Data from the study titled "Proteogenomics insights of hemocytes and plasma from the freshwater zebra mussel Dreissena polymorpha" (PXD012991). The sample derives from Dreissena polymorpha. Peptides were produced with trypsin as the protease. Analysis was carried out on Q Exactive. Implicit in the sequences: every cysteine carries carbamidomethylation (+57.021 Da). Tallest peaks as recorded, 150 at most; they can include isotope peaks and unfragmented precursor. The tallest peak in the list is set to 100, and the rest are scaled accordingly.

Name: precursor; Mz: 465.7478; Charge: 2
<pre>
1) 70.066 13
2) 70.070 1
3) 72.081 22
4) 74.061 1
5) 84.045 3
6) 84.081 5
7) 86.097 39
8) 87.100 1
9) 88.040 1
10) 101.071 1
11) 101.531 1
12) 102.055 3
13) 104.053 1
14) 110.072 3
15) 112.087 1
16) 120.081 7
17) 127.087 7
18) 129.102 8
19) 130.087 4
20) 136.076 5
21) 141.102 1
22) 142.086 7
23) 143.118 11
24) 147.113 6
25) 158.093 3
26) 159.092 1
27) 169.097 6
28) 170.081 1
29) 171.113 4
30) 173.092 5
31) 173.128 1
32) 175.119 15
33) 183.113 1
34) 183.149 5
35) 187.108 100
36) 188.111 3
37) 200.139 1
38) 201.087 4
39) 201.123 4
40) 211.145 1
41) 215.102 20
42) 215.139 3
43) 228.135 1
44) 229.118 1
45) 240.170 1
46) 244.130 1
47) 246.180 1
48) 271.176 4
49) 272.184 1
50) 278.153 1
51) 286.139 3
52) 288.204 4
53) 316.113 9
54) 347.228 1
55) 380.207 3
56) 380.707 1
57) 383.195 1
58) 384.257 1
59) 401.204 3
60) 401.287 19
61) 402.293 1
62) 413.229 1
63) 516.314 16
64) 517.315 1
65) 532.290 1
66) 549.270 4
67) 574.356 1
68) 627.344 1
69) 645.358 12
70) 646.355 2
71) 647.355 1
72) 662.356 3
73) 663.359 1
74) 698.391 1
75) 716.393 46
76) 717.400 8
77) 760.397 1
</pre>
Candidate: DVAEDILR [very high, 99%]
Mods: none
Elemental formula: C39H67N11O15
Precursor mass error: -0.8 ppm
Intensity explained: 75%
Backbone bonds with an ion: 6 of 7
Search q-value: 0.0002
Stretches of unproven order: D1-V2
Assigned peaks:
y1: 175.119
y2: 288.204
y3: 401.287
y4: 516.314
y5: 645.358
y6: 716.393
b2: 215.102
b3: 286.139
y1-NH3: 158.093
y2-NH3: 271.176
y3-NH3: 384.257
y5-H2O: 627.344
a1: 88.040
a2: 187.108
internal-VA-CO: 143.118
internal-VA: 171.113
internal-AE-CO: 173.092
internal-AE: 201.087
internal-DI-CO: 201.123
internal-DI: 229.118
internal-AED: 316.113
imm V: 72.081
imm E-H2O: 84.045
imm L/I: 86.097
imm E: 102.055
imm R-NH3: 112.087
imm L/I 13C: 87.100
a2 13C: 188.111
y3 13C: 402.293
y4 13C: 517.315
y6 13C: 717.400